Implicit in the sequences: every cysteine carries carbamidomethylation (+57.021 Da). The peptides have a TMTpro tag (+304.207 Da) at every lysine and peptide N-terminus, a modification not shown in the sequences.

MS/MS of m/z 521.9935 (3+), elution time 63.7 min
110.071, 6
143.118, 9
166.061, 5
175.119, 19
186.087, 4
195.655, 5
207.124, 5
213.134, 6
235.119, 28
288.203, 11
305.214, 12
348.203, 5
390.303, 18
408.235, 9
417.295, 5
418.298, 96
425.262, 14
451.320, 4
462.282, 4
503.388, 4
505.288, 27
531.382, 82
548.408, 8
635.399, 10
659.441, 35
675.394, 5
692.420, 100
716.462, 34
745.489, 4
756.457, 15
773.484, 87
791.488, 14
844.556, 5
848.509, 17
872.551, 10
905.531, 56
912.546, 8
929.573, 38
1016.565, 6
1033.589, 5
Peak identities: 175.119 y1, 288.203 y2, 425.262 y3, 213.134 y3++, 635.399 y5, 692.420 y6, 791.488 y7, 848.509 y8, 905.531 y9, 1033.589 y10, 418.298 b1, 531.382 b2, 659.441 b3, 716.462 b4, 773.484 b5, 872.551 b6, 929.573 b7, 408.235 y3-NH3, 505.288 y4-NH3, 675.394 y6-NH3, 1016.565 y10-NH3, 756.457 b5-NH3, 912.546 b7-NH3, 390.303 a1, 503.388 a2, 745.489 a5, 844.556 a6, 186.087 int(QG), 207.124 int(PH-CO), 235.119 int(PH), 348.203 int(IPH), 110.071 imm(H), 305.214 whole tag
Peptide matches:
1. ILQGGVGIPHIR, 0.99
Modified residues: only the fixed ones; Formula: C65[13C]7H123N19[15N]2O17; Calculated monoisotopic mass: 1562.9581 Da; Explained intensity: 95%; Stretches of unproven order: I8-P9

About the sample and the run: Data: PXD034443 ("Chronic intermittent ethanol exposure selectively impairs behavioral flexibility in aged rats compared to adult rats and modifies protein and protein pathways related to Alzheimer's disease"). Biological source: Rattus norvegicus. Experimental condition: material: hippocampus; time: aged (70 weeks old at start); tmt mix: ethanol gavage and water gavage rats; fraction: 18. Cleavage enzyme: trypsin. Note that the instrument was Q Exactive HF.